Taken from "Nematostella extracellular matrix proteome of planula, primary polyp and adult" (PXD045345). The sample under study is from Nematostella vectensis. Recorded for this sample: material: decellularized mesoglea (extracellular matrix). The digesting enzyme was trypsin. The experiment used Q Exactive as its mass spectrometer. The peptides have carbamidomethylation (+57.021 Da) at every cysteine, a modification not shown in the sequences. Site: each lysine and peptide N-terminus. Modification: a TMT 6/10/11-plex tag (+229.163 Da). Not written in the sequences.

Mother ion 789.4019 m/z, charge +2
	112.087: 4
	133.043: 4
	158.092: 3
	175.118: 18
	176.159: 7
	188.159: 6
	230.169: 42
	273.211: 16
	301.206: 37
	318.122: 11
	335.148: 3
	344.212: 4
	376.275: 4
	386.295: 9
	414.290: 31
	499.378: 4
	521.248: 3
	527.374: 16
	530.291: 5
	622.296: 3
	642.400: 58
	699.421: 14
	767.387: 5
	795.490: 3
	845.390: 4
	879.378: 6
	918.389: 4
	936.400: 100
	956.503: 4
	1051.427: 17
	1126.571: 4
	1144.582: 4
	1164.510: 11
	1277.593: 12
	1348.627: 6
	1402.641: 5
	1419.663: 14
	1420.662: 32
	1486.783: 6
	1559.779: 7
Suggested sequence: ALIDGPCTSVCR, probability 0.99
Mods: only the fixed ones; Calculated monoisotopic mass: 1576.7904 Da; Error: -0.8 ppm; Intensity explained: 80%; Bond coverage: 10 of 11; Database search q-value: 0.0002; Protein match: Large ribosomal subunit protein eL14 (NEMVEDRAFT_v1g244001, A7SAM6); Location: 36-47; Species: Nematostella vectensis
What each peak is:
112.087 → imm. R-NH3
133.043 → imm. C(cam)
158.092 → y1-NH3
175.118 → y1
230.169 → intact tag
273.211 → a1
301.206 → b1
318.122 → y2-NH3
335.148 → y2
386.295 → a2
414.290 → b2
499.378 → a3
521.248 → y4
527.374 → b3
622.296 → y5
642.400 → b4
699.421 → b5
879.378 → y7
918.389 → y8-H2O
936.400 → y8
956.503 → b7
1051.427 → y9
1126.571 → b9-H2O
1144.582 → b9
1164.510 → y10
1277.593 → y11